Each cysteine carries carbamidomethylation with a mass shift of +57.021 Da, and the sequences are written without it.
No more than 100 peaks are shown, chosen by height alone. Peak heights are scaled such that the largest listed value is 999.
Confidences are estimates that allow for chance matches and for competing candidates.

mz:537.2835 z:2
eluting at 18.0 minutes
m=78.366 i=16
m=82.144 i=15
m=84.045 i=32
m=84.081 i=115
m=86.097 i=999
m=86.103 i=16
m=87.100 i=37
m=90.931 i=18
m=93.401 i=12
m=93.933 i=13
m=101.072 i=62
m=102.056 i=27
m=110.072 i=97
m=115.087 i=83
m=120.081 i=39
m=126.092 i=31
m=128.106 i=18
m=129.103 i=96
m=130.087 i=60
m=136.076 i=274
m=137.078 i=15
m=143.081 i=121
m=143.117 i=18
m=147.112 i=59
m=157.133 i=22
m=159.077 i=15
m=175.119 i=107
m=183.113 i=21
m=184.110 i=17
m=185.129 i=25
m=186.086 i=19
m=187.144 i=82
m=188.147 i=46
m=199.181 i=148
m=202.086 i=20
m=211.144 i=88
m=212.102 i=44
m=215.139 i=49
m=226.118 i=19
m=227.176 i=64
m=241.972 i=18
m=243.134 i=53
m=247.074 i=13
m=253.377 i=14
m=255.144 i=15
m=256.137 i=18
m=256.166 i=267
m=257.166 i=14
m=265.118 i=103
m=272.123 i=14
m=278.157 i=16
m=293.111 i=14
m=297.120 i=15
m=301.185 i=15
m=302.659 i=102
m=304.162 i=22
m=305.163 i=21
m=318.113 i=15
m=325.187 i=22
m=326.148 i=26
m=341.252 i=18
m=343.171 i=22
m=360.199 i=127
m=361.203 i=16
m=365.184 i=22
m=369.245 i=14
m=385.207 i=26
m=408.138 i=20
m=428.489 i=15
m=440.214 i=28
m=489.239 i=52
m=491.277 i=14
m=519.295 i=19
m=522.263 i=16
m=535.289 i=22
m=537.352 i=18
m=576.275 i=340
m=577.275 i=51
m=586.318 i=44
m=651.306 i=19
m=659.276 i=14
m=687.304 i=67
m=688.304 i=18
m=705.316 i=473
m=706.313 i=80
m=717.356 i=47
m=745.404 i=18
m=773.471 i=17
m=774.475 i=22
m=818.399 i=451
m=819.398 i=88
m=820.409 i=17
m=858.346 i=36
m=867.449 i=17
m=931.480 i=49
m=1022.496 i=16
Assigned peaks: 175.12: y1; 360.20: y3; 489.24: y4; 576.28: y5; 705.32: y6; 818.40: y7; 931.48: y8; 143.08: b2; 256.17: b3; 369.25: b4; 343.17: y3-NH3; 687.30: y6-H2O; 115.09: a2; 341.25: a4; 157.13: internal AI-CO; 185.13: internal AI; 186.09: internal GQ; 199.18: internal IL-CO; 215.14: internal LE-CO; 227.18: internal IL; 243.13: internal LE; 84.05: imm. E-H2O; 86.10: imm. L/I; 101.07: imm. Q; 102.06: imm. E; 87.10: imm. L/I isotope; 361.20: y3 isotope; 577.28: y5 isotope; 688.30: y6-H2O isotope; 706.31: y6 isotope; 819.40: y7 isotope
Best hit: AAILESEGQR
Estimated probability: 0.99
Could also be: nothing close
Calculated mass: 1072.5513 Da
Precursor error: +1.1 ppm
Share of listed intensity explained: 64%
Bond coverage: 7 of 9
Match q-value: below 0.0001
Organism: Echinococcus multilocularis
Order not fixed by the main ion series: G8-Q9

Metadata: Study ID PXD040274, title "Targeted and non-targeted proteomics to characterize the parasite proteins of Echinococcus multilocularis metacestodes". The specimen is from Echinococcus multilocularis. The enzyme used for digestion was trypsin. Spectra were acquired by HCD fragmentation.